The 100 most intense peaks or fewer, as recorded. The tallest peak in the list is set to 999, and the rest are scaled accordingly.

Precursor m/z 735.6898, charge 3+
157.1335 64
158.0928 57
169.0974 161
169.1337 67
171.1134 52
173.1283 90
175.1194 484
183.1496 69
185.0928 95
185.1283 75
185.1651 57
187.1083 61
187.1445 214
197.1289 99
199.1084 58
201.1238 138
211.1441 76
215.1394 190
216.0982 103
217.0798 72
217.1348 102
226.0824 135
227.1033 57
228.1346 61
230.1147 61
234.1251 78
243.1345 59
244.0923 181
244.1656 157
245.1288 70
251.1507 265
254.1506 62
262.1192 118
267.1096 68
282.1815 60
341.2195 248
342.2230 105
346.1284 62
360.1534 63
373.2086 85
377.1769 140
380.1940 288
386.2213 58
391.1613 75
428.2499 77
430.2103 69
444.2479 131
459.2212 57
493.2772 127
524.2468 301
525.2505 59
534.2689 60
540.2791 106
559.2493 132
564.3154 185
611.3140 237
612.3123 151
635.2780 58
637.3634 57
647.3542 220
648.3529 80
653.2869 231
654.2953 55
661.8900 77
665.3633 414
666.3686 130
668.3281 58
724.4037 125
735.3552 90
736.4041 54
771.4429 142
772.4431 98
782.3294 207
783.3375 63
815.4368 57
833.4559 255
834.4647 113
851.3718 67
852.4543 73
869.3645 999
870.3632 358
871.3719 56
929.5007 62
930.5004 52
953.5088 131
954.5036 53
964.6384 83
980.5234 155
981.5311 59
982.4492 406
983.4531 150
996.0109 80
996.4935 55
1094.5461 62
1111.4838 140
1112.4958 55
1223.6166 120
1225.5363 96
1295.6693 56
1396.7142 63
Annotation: 175.1194 [y1]; 377.1769 [y3]; 524.2468 [y4]; 653.2869 [y5]; 782.3294 [y6]; 869.3645 [y7]; 982.4492 [y8]; 1111.4838 [y9]; 1225.5363 [y10]; 251.1507 [b2]; 380.1940 [b3]; 493.2772 [b4]; 564.3154 [b5]; 665.3633 [b6]; 833.4559 [b8]; 980.5234 [b9]; 1223.6166 [b11]; 158.0928 [y1-NH3]; 360.1534 [y3-NH3]; 635.2780 [y5-H2O]; 647.3542 [b6-H2O]; 815.4368 [b8-H2O]; 637.3634 [a6]; 157.1335 [int(LA-CO)]; 169.0974 [int(PA)]; 171.1134 [int(TP-CO)]; 173.1283 [int(IS-CO)]; 185.1283 [int(LA)]; 199.1084 [int(TP)]; 201.1238 [int(IS)]; 215.1394 [int(EL-CO)]; 216.0982 [int(NE-CO)]; 226.0824 [int(NE-H2O)]; 234.1251 [int(FN-CO)]; 243.1345 [int(EL)]; 244.0923 [int(NE)]; 262.1192 [int(FN)]; 267.1096 [int(HE)]; 391.1613 [int(FNE)]; 430.2103 [int(PAFN)]; 559.2493 [int(PAFNE)]; 525.2505 [y4 13C]; 648.3529 [b6-H2O 13C]; 654.2953 [y5 13C]; 666.3686 [b6 13C]; 783.3375 [y6 13C]; 834.4647 [b8 13C]; 870.3632 [y7 13C]; 871.3719 [y7 13C2]; 981.5311 [b9 13C]; 983.4531 [y8 13C]; 1112.4958 [y9 13C]
Peptide matches:
1. LHELATPAFNEISEEFSDR - 99%
Chemical formula: C97H145N25O34
Share of listed intensity explained: 66%
Cleavages seen: 15 of 18
Organism: Caenorhabditis elegans
Observed mass: 2204.048 Da

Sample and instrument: The study's record names Caenorhabditis elegans and Homo sapiens. enzyme=trypsin. Acquisition details: instrument Q Exactive HF, fragmentation HCD.